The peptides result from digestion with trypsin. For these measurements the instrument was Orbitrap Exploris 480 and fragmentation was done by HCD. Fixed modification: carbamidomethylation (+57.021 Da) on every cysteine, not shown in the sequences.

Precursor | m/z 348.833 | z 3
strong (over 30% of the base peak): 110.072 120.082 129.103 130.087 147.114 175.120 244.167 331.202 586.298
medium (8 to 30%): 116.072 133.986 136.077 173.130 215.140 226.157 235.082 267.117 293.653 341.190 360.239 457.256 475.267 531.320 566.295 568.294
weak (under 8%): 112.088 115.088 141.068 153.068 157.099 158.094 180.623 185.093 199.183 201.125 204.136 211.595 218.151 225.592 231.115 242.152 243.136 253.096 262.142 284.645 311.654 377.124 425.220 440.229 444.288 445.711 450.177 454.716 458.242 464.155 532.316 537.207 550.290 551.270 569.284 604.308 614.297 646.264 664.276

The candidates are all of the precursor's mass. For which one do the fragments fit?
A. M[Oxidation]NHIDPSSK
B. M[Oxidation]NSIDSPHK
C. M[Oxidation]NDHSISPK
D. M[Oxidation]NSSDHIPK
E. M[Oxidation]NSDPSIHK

Option C, M[Oxidation]NDHSISPK.

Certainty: 99%
Peak assignments: 110.072 immonium H, 129.103 y1-H2O, 130.087 y1-NH3, 147.114 y1, 157.099 y3-H2O++, 226.157 y2-H2O, 244.167 y2, 331.202 y3, 377.124 b3, 425.220 int HSIS, 440.229 y8-H2O++, 444.288 y4, 450.177 b4-CH4SO, 531.320 y5, 537.207 b5-CH4SO